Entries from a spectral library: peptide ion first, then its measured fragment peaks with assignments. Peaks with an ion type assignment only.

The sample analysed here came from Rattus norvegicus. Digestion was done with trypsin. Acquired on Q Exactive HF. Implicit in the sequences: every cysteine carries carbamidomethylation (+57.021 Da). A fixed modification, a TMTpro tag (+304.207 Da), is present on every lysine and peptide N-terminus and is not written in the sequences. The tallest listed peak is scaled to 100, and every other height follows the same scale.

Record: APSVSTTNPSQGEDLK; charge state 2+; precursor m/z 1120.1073
305.214, 16.35 = intact tag | 348.256, 24.15 = a1 | 376.251, 99.43 = b1 | 451.319, 32.25 = y1 | 560.336, 15.02 = b3
564.403, 37.29 = y2 | 614.241, 4.67 = internal-PSQGED | 631.409, 9.63 = a4 | 641.393, 4.80 = b4-H2O | 659.404, 24.18 = b4
679.430, 17.83 = y3 | 746.436, 14.97 = b5 | 808.473, 7.18 = y4 | 829.473, 5.04 = b6-H2O | 847.483, 12.91 = b6
865.494, 38.99 = y5 | 930.522, 5.19 = b7-H2O | 948.534, 12.25 = b7 | 975.542, 2.45 = y6-H2O | 976.526, 7.09 = y6-NH3
993.553, 11.00 = y6 | 1034.580, 5.86 = a8 | 1044.563, 8.51 = b8-H2O | 1062.574, 49.29 = b8 | 1080.585, 10.56 = y7
1111.101, 9.28 = precursor-H2O++ | 1160.615, 3.23 = y8-NH3 | 1177.637, 100.00 = y8 | 1246.660, 5.18 = b10 | 1274.655, 3.19 = y9-NH3
1291.681, 19.04 = y9 | 1374.716, 7.67 = b11 | 1392.728, 12.09 = y10 | 1493.776, 8.40 = y11 | 1560.779, 3.90 = b13
1580.807, 16.34 = y12 | 1675.807, 10.64 = b14 | 1679.877, 3.28 = y13 | 1788.890, 3.50 = b15 | 1845.946, 2.45 = y15-H2O
1846.934, 4.12 = y15-NH3 | 1863.960, 34.64 = y15
Assignment confidence: firm, 99%

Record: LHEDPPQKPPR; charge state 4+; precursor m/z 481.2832
110.071, 73.10 = imm(H) | 175.119, 4.98 = y1 | 255.146, 1.85 = y2-NH3 | 267.109, 2.52 = internal-HE | 305.214, 20.39 = intact tag
352.198, 4.71 = y3-NH3 | 364.125, 3.12 = internal-HED-H2O | 369.224, 10.24 = y3 | 382.136, 6.70 = internal-HED | 390.304, 13.00 = a1
418.299, 57.28 = b1 | 527.362, 11.88 = a2 | 555.357, 35.79 = b2 | 656.409, 4.87 = a3 | 658.421, 2.72 = internal-PQK
684.399, 11.40 = b3 | 755.475, 5.40 = internal-PPQK | 781.417, 4.49 = b4-H2O | 799.427, 61.67 = b4 | 801.527, 3.47 = y4
865.504, 1.97 = b10-H2O++ | 896.478, 2.93 = b5 | 929.585, 4.91 = y5 | 1026.638, 46.75 = y6 | 1106.667, 4.53 = y7-NH3
1123.690, 100.00 = y7
Assignment confidence: firm, 99%